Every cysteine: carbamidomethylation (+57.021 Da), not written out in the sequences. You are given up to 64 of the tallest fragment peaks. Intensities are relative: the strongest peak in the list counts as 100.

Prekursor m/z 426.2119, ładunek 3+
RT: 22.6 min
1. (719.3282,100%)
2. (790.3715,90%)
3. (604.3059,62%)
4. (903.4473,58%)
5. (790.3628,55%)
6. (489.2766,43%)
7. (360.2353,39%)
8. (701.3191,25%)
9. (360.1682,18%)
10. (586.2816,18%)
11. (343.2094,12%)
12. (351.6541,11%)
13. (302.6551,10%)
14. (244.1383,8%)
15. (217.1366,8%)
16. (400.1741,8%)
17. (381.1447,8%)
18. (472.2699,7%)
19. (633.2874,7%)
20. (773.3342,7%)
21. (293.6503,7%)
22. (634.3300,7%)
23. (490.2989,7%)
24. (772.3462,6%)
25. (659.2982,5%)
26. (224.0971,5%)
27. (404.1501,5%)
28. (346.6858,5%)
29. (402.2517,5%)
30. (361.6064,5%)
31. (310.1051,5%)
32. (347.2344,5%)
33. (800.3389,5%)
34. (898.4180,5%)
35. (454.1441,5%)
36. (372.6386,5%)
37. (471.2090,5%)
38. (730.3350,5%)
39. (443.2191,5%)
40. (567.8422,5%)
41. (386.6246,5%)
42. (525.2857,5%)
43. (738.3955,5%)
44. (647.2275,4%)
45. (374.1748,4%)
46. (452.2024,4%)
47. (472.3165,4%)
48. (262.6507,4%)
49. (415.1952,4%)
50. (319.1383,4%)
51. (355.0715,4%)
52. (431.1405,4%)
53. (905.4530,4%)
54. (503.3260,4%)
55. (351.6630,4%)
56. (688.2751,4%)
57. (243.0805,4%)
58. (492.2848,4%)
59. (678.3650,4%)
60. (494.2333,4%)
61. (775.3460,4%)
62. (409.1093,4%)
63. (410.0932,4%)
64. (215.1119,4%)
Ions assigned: 360.2353: y(3), 489.2766: y(4), 604.3059: y(5), 302.6551: y(5)^2, 719.3282: y(6), 360.1682: y(6)^2, 790.3715: y(7), 903.4473: y(8), 374.1748: b(3), 215.1119: y(2)-NH3, 343.2094: y(3)-NH3, 293.6503: y(5)-H2O^2, 701.3191: y(6)-H2O, 351.6541: y(6)-NH3^2, 772.3462: y(7)-H2O, 773.3342: y(7)-NH3, 443.2191: y(8)-H2O^2, 243.0805: b(2)-H2O, 431.1405: internal-ADDE
ID: EMILADDEKGR (secure)
Modified residues: none
Theoretical neutral mass: 1275.6129 Da
Bonds covered: 6 of 10
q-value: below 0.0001
Neutral mass: 1275.614 Da
Stretches of unproven order: E1-I3, K9-R11

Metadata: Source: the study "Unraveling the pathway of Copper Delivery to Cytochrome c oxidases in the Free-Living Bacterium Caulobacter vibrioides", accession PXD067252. Species: Caulobacter vibrioides NA1000. Conditions of this sample: strain: NA1000; material: whole cells. Digestion of the proteins employed trypsin. Mass spectrometer: timsTOF Pro.